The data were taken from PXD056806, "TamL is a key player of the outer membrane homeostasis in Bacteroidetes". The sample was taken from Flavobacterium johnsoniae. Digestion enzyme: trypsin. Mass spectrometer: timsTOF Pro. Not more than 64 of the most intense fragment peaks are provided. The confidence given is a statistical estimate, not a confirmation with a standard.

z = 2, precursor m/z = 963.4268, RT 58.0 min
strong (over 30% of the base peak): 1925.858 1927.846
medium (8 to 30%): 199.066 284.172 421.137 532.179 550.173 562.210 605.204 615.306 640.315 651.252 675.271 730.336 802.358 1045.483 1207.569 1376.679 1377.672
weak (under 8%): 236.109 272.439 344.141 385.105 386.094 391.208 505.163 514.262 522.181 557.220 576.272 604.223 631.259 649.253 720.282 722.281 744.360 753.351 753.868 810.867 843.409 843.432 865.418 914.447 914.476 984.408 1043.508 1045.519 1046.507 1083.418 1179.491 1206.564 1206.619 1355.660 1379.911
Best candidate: SSMDQ(+0.98)VAYEALDTETHK - 99%
Modifications: deamidation on Q5
Calculated mass: 1924.8360 Da
Explained intensity: 35%
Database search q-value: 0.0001
Source protein: YceI-like domain-containing protein (SAMN05444388_101122, A0A1M5FVA0)
Taxon: Flavobacterium johnsoniae
Neutral mass: 1924.839 Da
Peak labels: 284.17 = y2, 730.34 = y6, 550.17 = b5, 802.36 = y14-NH3++, 1377.67 = y12 iso1, 615.31 = y5, 421.14 = b4, 532.18 = b5-H2O, 1376.68 = y12, 649.25 = b6, 810.87 = y14++, 720.28 = b7, 1179.49 = b11-NH3, 914.45 = y8, 744.36 = y13-H2O++, 344.14 = int DQ(+0.98)V, 522.18 = a5, 843.41 = y7, 1043.51 = y9, 1083.42 = b10, 514.26 = y4, 1206.56 = y10, 753.35 = y13++